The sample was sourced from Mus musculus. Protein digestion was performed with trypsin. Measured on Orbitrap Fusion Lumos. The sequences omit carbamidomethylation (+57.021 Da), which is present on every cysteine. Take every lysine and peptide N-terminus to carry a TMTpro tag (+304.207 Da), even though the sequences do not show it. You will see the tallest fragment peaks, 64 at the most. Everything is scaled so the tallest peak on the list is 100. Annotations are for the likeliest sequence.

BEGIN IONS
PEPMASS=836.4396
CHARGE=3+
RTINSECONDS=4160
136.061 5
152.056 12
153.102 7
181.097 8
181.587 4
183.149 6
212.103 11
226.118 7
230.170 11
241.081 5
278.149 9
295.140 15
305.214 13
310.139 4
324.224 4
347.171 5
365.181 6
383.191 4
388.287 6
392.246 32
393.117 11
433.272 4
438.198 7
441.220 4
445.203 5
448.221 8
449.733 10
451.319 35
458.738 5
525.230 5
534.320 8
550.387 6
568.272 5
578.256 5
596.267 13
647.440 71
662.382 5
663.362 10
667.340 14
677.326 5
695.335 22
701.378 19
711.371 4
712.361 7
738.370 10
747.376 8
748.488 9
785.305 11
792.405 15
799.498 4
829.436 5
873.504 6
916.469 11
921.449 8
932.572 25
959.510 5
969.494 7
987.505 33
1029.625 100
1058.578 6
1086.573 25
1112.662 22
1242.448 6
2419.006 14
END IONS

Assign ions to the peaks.
212.103 is PN internal | 305.214 is whole tag | 310.139 is PPD internal | 324.224 is y3^2 | 383.191 is PPST internal | 392.246 is b1 | 393.117 is PNT(ph) internal | 438.198 is PPDQ internal | 451.319 is y1 | 525.230 is PPDQS internal | 550.387 is y2 | 596.267 is PPDQSA internal | 647.440 is y3 | 662.382 is y10-H3PO4^2 | 701.378 is b4 | 711.371 is y10^2 | 748.488 is y4 | 829.436 is b5 | 916.469 is b6 | 932.572 is y6 | 959.510 is a7 | 969.494 is b7-H2O | 987.505 is b7 | 1029.625 is y7 | 1058.578 is a8 | 1086.573 is b8 | 1112.662 is y8-H3PO4

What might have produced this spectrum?
SPPDQSAVPNT(ph)PPSTPVK (99%)

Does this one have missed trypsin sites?
No site was missed.

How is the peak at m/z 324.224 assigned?
You are looking at y3^2 at m/z 324.224, which corresponds to the last 3 residues (PVK), charge 2+.